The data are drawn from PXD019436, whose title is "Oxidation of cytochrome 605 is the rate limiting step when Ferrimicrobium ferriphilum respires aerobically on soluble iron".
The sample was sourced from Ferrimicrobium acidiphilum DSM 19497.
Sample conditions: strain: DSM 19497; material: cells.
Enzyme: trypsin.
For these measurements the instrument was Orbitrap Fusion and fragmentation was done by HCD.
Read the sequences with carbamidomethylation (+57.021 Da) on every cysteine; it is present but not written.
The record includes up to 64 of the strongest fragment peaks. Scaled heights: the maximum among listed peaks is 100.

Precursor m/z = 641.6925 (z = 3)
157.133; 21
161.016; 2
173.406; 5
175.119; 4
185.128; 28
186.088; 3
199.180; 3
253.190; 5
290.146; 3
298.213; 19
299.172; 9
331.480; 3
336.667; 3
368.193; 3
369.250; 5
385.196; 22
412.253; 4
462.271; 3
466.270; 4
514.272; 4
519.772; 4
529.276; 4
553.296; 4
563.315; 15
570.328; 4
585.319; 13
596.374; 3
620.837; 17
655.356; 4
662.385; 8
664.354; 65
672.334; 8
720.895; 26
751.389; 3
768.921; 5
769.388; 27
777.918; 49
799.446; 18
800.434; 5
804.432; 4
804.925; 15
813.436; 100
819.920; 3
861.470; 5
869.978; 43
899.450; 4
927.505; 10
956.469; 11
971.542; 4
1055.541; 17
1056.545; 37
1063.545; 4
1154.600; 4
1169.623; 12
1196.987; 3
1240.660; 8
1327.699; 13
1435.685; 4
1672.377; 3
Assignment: ALIANLSAIQ[+0.9840]QHVTTSVR
Assignment confidence: 98%
Chemical formula: C83H143N25O27; Theoretical neutral mass: 1922.0585 Da; Precursor mass error: -1.5 ppm; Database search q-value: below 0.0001; Protein: Histidine--tRNA ligase (hisS, A0A0D8FTV4); Order not fixed by the main ion series: A1-L2, T15-V17
Fragment assignments:
- 157.13: a(2)
- 175.12: y(1)
- 185.13: b(2)
- 186.09: internal AN
- 298.21: b(3)
- 299.17: internal IAN
- 369.25: b(4)
- 412.25: internal LIAN
- 462.27: y(4)
- 466.27: b(5)-NH3
- 519.77: y(9)-H2O 2+
- 563.32: y(5)
- 585.32: y(10) 2+
- 596.37: b(6)
- 620.84: y(11) 2+
- 662.39: y(6)
- 664.35: y(12) 2+
- 720.90: y(13) 2+
- 777.92: y(14) 2+
- 799.45: y(7)
- 804.43: y(15)-H2O 2+
- 804.93: y(15)-NH3 2+
- 813.44: y(15) 2+
- 861.47: y(16)-NH3 2+
- 869.98: y(16) 2+
- 927.51: y(8)
- 1056.55: y(9)
- 1169.62: y(10)
- 1240.66: y(11)
- 1327.70: y(12)